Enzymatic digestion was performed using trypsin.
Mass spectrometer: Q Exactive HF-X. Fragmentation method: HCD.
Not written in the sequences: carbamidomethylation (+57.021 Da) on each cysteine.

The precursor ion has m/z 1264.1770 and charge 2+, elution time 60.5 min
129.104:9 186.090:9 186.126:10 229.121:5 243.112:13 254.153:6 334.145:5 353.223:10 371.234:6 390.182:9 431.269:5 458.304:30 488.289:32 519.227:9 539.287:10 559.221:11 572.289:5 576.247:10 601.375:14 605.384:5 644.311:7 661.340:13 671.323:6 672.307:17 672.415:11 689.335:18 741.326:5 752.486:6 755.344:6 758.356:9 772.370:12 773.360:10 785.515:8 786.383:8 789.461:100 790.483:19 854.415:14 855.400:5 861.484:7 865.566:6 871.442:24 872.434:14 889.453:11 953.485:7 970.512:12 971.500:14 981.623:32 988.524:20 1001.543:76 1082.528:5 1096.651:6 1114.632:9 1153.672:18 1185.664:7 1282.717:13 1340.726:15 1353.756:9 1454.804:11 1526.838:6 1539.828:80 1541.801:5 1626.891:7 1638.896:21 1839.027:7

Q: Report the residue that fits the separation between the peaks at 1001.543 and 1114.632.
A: Peak-to-peak difference 113.089; matches leucine or isoleucine (L/I), residue mass 113.084.

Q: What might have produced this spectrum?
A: NAGFEGITVVPEQAIPDPSFPTIK
Match probability: 0.99

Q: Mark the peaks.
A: {"129.104": "y1-H2O", "186.090": "b2", "243.112": "b3", "334.145": "internal-GFE", "371.234": "internal-GITV", "390.182": "b4", "458.304": "y4", "519.227": "b5", "539.287": "internal-PEQAI", "559.221": "b6-NH3", "576.247": "b6", "661.340": "a7", "671.323": "b7-H2O", "672.307": "b7-NH3", "689.335": "b7", "772.370": "b8-H2O", "773.360": "b8-NH3", "789.461": "y7", "871.442": "b9-H2O", "872.434": "b9-NH3", "889.453": "b9", "970.512": "b10-H2O", "971.500": "b10-NH3", "988.524": "b10", "1001.543": "y9", "1114.632": "y10", "1185.664": "y11", "1539.828": "y14", "1638.896": "y15", "1839.027": "y17"}

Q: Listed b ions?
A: b2, b3, b4, b5, b6, b7, b9 and b10.

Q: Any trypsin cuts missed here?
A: The peptide contains none.

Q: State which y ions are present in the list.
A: y4, y7, y9, y10, y11, y14, y15 and y17.

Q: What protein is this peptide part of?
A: Phosphoglucomutase (CKN69_00480, A0A7Z8D3Z5, Carnobacterium divergens), residues 253 to 276 (not unique: other genes encoding it, 1).